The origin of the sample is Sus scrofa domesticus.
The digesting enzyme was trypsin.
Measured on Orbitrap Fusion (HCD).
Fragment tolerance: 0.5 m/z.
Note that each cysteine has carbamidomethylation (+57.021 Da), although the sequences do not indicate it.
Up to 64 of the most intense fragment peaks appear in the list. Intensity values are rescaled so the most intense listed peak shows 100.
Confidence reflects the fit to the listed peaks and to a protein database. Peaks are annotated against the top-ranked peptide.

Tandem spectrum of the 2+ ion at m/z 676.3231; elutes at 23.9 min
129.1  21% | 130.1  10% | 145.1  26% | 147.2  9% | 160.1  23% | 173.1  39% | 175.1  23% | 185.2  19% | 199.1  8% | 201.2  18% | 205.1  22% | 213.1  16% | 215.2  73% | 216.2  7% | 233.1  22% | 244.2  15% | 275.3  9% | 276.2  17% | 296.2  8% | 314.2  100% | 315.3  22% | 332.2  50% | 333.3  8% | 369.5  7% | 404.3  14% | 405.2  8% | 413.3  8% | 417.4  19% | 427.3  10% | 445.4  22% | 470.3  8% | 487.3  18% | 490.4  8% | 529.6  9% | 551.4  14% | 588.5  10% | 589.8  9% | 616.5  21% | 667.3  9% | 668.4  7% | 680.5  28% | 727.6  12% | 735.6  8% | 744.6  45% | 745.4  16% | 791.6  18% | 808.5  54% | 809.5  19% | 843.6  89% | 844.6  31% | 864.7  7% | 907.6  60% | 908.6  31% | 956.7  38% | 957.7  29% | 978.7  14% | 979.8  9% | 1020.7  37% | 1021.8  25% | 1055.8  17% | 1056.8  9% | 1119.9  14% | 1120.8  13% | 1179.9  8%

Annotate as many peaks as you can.
175.1 (y1 +R) | 404.3 (y4 +GGD) | 551.4 (y5 +M(+15.99)) | 680.5 (y6 +E) | 808.5 (y7 +Q) | 907.6 (y8 +V) | 1020.7 (y9 +I) | 1119.9 (y10 +V) | 233.1 (b2 +MT) | 332.2 (b3 +V) | 445.4 (b4 +I) | 215.2 (b2-H2O) | 314.2 (b3-H2O) | 427.3 (b4-H2O) | 205.1 (a2) | 417.4 (a4) | 667.3 (parent-H2O++) | 809.5 (y7 13C) | 908.6 (y8 13C) | 1021.8 (y9 13C)

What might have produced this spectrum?
1) MTVIVQEM(+15.99)GGDR, probability 0.99

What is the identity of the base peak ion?
That's b3-H2O at m/z 314.2, in other words the first 3 residues (MTV), charge 1+ after loss of water.

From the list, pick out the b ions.
b2, b3 and b4.

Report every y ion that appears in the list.
y1, y4, y5, y6, y7, y8, y9 and y10.

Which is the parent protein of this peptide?
Cation-transporting ATPase (ATP13A5, A0A4X1UAN8), residues 642 to 653; the same sequence is also encoded elsewhere (other genes: 22).